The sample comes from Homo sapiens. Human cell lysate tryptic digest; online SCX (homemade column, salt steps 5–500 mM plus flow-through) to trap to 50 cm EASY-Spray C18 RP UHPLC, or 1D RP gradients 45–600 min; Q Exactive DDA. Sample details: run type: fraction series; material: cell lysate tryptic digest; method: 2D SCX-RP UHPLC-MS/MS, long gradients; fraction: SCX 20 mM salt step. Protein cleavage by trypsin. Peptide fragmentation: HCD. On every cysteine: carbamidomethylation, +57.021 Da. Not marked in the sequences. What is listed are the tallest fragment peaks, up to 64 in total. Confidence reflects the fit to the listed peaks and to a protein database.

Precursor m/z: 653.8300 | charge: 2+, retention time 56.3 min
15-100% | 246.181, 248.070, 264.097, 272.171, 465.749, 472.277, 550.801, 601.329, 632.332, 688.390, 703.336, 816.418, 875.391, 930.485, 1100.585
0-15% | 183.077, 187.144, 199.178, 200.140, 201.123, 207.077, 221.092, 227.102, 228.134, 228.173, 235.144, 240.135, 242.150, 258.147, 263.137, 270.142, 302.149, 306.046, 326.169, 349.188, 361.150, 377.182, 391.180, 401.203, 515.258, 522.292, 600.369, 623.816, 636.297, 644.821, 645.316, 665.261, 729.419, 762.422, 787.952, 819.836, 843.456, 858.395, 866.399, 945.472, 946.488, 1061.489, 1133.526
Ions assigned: 246.181 = y2, 472.277 = y4, 600.369 = y5, 729.419 = y6, 843.456 = y7, 930.485 = y8, 465.749 = y8^2+, 522.292 = y9^2+, 1100.585 = y10, 550.801 = y10^2+, 207.077 = b1, 264.097 = b2, 377.182 = b3, 1061.489 = b9, 349.188 = a3, 644.821 = prec-H2O^2+, 645.316 = prec-NH3^2+, 201.123 = int. IS, 227.102 = int. PE, 240.135 = int. EK-H2O, 258.147 = int. EK, 326.169 = int. PEV
Best hit: [Carbamyl]-YGISNEKPEVK [90%]
Elemental formula: C57H91N15O20
Precursor error: -8.4 ppm
Bonds covered: 8 of 10
Source protein: RNA polymerase II-associated factor 1 homolog (PAF1, Q8N7H5)
Position in protein: 144-154
Protein's organism: Homo sapiens
Precursor neutral mass: 1305.645 Da